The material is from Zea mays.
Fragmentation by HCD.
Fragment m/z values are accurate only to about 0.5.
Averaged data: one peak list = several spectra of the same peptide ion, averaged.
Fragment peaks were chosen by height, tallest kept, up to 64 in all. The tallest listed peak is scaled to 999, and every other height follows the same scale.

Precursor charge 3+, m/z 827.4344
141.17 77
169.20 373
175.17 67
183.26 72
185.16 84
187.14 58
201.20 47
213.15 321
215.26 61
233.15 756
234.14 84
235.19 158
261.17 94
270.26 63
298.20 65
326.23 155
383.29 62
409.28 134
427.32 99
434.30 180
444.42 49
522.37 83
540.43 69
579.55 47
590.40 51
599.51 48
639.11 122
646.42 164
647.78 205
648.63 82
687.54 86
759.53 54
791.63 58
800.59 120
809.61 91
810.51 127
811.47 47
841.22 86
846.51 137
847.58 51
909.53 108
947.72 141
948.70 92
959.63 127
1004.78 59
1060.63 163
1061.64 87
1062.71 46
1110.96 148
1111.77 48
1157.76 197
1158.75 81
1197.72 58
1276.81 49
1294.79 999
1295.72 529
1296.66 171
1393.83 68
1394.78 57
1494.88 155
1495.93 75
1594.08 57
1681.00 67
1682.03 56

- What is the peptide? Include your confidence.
  M[+15.9949]LPDITLSVTVPHTLSLPDQMR
Probability: 99%

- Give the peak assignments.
  - 175.17: y1
- 434.30: y3
- 646.42: y5
- 759.53: y6
- 846.51: y7
- 959.63: y8
- 1060.63: y9
- 1197.72: y10
- 599.51: y10++
- 1294.79: y11
- 647.78: y11++
- 1393.83: y12
- 1494.88: y13
- 1594.08: y14
- 1681.00: y15
- 841.22: y15++
- 1004.78: y18++
- 1110.96: y20++
- 261.17: b2
- 687.54: b6
- 800.59: b7
- 444.42: b8++
- 1276.81: y11-H2O
- 639.11: y11-H2O++
- 233.15: a2
- 847.58: y7 M+1
- 1061.64: y9 M+1
- 1295.72: y11 M+1
- 1394.78: y12 M+1
- 1495.93: y13 M+1
- 1682.03: y15 M+1

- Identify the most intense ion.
  m/z 1294.79 is labelled y11, which refers to the last 11 residues (PHTLSLPDQMR), charge 1+.

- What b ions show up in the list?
  b2, b6, b7 and b8.